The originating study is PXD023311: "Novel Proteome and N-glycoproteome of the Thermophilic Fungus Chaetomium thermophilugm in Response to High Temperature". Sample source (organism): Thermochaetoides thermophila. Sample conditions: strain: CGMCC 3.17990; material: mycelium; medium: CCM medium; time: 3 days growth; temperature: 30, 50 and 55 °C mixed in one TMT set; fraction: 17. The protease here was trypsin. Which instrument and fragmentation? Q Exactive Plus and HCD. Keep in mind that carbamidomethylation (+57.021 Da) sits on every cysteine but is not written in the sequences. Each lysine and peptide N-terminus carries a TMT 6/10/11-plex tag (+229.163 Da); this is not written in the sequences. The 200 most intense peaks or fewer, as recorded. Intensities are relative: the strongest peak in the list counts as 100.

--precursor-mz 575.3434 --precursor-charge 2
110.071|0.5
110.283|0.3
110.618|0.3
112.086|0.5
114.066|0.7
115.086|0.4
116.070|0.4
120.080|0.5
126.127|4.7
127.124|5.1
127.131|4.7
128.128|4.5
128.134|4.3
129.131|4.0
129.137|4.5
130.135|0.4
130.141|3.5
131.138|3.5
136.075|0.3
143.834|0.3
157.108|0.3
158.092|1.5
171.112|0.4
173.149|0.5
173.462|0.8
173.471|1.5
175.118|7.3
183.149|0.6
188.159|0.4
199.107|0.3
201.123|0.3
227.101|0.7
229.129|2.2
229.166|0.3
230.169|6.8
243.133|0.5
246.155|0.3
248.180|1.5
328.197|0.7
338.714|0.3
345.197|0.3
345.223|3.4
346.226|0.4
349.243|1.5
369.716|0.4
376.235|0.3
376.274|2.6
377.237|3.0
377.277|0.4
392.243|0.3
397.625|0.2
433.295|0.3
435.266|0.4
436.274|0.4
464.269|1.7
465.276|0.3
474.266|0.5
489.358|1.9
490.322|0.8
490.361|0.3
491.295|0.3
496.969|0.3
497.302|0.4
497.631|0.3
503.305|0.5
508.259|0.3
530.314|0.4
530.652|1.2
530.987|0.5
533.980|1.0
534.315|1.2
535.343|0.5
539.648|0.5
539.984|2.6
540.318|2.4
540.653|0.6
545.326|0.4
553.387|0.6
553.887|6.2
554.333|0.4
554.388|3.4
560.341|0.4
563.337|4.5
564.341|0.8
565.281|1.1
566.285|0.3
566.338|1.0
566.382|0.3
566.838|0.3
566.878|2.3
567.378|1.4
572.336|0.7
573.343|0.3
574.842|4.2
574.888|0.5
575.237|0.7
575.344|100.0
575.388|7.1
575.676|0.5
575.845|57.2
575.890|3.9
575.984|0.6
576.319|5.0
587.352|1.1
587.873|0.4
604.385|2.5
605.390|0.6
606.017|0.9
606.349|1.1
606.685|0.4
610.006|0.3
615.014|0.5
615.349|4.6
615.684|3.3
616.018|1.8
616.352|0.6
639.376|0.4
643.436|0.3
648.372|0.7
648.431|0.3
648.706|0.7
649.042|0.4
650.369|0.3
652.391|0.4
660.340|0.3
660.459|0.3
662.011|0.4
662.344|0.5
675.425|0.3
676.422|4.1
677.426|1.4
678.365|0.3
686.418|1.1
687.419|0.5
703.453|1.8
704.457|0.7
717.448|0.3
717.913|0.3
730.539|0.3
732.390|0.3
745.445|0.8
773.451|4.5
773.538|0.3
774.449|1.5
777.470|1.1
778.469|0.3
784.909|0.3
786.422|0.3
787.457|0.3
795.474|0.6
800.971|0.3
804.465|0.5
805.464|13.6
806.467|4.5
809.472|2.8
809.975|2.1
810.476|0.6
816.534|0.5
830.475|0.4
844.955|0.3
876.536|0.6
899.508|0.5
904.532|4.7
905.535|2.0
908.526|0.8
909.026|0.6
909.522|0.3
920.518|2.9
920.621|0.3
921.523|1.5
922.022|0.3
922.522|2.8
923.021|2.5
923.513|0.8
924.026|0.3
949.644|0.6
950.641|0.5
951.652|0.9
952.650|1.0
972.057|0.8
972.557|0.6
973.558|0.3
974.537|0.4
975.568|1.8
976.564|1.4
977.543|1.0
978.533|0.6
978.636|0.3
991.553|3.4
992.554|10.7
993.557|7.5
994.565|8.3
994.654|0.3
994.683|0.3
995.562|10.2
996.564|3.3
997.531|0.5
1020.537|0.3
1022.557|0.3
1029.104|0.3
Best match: FSVLEVAR
Confidence: 99%
Other possibilities: nothing close
Modifications: only the fixed ones; Molecular formula: C50[13C]4H89N12[15N]O14; Precursor error: -3.0 ppm; Matched intensity: 62%; Bond coverage: 7 of 7; From protein: COP9 signalosome complex subunit 6 (CTHT_0037820, G0S874); Taxon: Chaetomium thermophilum
Fragment assignments: 575.344 is p(2+) | 575.845 is p(2+) M+1 | 805.464 is b5 | 175.118 is y1 | 230.169 is tag ion | 127.124 is reporter ion | 904.532 is b6 | 126.127 is reporter ion | 127.131 is reporter ion | 128.128 is reporter ion | 773.451 is y7 | 563.337 is b3 | 129.137 is reporter ion | 806.467 is b5 M+1 | 128.134 is reporter ion | 676.422 is b4 | 129.131 is reporter ion | 130.141 is reporter ion | 131.138 is reporter ion | 345.223 is y3 | 377.237 is b1 | 229.129 is y2-NH3 | 905.535 is b6 M+1 | 975.568 is b7 | 464.269 is b2 | 349.243 is a1 | 774.449 is y7 M+1 | 158.092 is y1-NH3 | 976.564 is b7 M+1 | 677.426 is b4 M+1 | 777.470 is a5 | 686.418 is y6 | 587.352 is y5 | 566.338 is p-H2O(2+) | 564.341 is b3 M+1 | 328.197 is y3-NH3 | 876.536 is a6 | 474.266 is y4 | 112.086 is immonium R-NH3 | 535.343 is a3 | 120.080 is immonium F | 687.419 is y6 M+1 | 346.226 is y3 M+1 | 130.135 is reporter ion | 436.274 is a2 | 545.326 is b3-H2O | 566.838 is p-H2O(2+) M+1 | 465.276 is b2 M+1 | 157.108 is y1-H2O | 246.155 is y2 | 787.457 is b5-H2O | 648.431 is a4 | 778.469 is a5 M+1